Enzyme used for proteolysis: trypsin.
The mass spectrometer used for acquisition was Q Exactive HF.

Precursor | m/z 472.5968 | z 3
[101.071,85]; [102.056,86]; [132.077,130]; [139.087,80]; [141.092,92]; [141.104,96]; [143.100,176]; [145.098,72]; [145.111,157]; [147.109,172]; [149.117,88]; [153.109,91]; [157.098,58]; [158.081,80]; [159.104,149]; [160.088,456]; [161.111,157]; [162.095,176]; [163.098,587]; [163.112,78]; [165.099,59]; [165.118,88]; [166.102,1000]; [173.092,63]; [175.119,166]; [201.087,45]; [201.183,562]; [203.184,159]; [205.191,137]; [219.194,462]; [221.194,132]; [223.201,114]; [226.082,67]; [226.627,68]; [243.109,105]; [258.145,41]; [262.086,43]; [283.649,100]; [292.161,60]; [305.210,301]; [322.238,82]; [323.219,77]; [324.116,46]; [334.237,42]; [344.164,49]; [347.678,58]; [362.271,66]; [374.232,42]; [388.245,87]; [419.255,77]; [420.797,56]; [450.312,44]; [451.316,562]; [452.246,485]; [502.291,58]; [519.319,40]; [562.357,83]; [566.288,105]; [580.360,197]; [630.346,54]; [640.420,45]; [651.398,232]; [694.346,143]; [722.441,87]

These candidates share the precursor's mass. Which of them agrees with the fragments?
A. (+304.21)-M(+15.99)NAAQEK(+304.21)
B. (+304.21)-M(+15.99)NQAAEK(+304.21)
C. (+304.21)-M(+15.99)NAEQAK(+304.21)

The answer is B.

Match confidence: 99%
Explained peaks:
| m/z | ion |
|---|---|
| 451.316 | y1 |
| 580.360 | y2 |
| 651.398 | y3 |
| 452.246 | b1 |
| 566.288 | b2 |
| 694.346 | b3 |
| 502.291 | b2-64 |
| 630.346 | b3-64 |
| 101.071 | imm Q |
| 102.056 | imm E |
| 305.210 | cleaved tag |